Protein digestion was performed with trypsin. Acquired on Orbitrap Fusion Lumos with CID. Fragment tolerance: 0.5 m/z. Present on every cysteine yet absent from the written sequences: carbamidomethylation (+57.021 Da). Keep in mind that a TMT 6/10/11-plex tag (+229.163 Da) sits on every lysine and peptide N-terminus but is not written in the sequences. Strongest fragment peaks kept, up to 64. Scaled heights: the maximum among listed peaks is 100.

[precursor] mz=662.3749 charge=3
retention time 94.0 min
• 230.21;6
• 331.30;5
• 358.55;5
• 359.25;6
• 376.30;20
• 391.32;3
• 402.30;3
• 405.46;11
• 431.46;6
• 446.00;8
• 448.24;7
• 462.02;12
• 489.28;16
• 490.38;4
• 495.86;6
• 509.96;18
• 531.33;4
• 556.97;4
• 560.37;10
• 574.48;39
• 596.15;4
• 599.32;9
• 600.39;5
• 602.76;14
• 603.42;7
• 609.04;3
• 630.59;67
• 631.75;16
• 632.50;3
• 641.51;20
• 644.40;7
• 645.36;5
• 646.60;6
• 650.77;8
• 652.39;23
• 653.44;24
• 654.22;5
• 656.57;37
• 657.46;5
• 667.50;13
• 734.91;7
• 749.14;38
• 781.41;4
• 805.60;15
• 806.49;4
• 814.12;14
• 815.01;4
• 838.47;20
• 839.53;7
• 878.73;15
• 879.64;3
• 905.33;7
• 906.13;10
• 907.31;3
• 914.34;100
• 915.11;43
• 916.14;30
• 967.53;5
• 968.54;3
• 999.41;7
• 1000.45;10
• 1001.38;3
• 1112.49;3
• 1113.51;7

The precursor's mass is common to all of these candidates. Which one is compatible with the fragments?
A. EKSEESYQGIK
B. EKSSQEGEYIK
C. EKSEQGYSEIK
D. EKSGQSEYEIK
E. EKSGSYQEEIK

EKSSQEGEYIK (B). Series b and y, matched ions: 11 for A, 18 for B, 8 for C, 11 for D and 8 for E.

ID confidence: near certain
Ion assignments: b6^2+ at 574.48, b9^2+ at 749.14, p-H2O^3+ at 656.57, y3 at 652.39, y5 at 838.47, y1 at 376.30, b5^2+ at 509.96, y2 at 489.28, b10^2+ at 805.60, b7^2+ at 602.76, y10^2+ at 814.12, b8^2+ at 667.50, y5 isotope at 839.53, y6 at 967.53, a1 at 331.30, y4 at 781.41, y2 isotope at 490.38, y4^2+ at 391.32, y6 isotope at 968.54